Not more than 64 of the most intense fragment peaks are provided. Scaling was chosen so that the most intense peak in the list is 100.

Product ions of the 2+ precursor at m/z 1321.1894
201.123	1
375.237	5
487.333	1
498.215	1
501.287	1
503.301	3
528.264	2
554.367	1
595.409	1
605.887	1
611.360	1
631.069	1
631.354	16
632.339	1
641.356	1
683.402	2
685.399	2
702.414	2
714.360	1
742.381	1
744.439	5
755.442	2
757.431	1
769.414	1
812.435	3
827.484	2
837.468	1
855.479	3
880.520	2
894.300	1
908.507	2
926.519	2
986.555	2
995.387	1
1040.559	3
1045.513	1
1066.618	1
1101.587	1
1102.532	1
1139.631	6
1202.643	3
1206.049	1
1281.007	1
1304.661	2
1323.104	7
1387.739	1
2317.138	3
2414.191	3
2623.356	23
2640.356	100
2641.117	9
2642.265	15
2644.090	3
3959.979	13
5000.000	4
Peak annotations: 375.237 [y3]; 1387.739 [y12]; 683.402 [b6]; 855.479 [b8]; 926.519 [b9]; 1040.559 [b10]; 1139.631 [b11]; 837.468 [b8-H2O]; 908.507 [b9-H2O]; 827.484 [a8]
Putative peptide: ILVIDEATANVDNATDELIQKSIR
Confidence: highly likely
PTMs: none
Elemental formula: C113H193N31O41
Calculated monoisotopic mass: 2640.3970 Da
Precursor error: -12.4 ppm
Explained intensity: 10%
Cleavages seen: 7 of 23
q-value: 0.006
Neutral mass: 2640.364 Da
Order taken from the database: I1-E6, A7-T8, N13-K21, S22-R24

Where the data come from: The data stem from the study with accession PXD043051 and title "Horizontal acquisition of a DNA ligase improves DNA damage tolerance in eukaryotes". Source organism: Adineta vaga. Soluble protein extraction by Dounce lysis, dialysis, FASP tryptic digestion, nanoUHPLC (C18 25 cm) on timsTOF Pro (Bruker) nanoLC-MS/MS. Conditions of this sample: material: whole animal soluble protein extract. The digesting enzyme was trypsin. Instrument = timsTOF Pro.